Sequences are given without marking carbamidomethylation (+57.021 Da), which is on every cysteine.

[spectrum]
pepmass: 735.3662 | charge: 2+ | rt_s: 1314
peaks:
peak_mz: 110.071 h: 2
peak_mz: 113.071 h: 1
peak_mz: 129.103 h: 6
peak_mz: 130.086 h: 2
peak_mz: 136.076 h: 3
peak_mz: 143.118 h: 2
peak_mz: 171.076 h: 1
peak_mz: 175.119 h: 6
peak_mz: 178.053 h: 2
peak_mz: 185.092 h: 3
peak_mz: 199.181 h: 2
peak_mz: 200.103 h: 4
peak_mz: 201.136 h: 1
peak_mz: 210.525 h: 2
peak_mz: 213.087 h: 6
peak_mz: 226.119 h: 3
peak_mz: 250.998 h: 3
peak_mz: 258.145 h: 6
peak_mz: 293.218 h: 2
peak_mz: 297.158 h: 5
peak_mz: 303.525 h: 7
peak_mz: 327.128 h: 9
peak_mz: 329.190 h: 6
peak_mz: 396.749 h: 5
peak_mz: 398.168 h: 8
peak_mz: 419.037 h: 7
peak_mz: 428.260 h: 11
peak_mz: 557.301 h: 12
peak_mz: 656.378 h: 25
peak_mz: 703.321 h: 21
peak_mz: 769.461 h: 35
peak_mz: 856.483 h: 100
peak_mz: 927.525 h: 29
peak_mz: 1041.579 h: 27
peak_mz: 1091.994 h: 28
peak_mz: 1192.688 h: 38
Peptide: TDPDNASLVEVGPR - firm, 99%
Modifications: none
Molecular formula: C61H100N18O24
Intensity explained: 65%
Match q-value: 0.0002
Source protein: Brix domain-containing protein (CHLRE_02g095400v5, A0A2K3E1Y3)
Residues: 267-280
Order taken from the database: T1-D4, G12-P13
Fragment annotation:
| m/z | ion |
|---|---|
| 175.119 | y1 |
| 185.092 | int. DP-CO |
| 213.087 | int. DP |
| 327.128 | int. PDN |
| 329.190 | y3 |
| 398.168 | int. PDNA |
| 428.260 | y4 |
| 557.301 | y5 |
| 656.378 | y6 |
| 769.461 | y7 |
| 856.483 | y8 |
| 927.525 | y9 |
| 1041.579 | y10 |

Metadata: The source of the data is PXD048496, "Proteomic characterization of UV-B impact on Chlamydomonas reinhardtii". Sample origin: Chlamydomonas reinhardtii. Recorded for this sample: material: cells, membrane-enriched pellet; treatment: UV-B; time: 16 h; medium: High Salt Medium. The digestion used trypsin. The spectra were recorded on Q Exactive HF.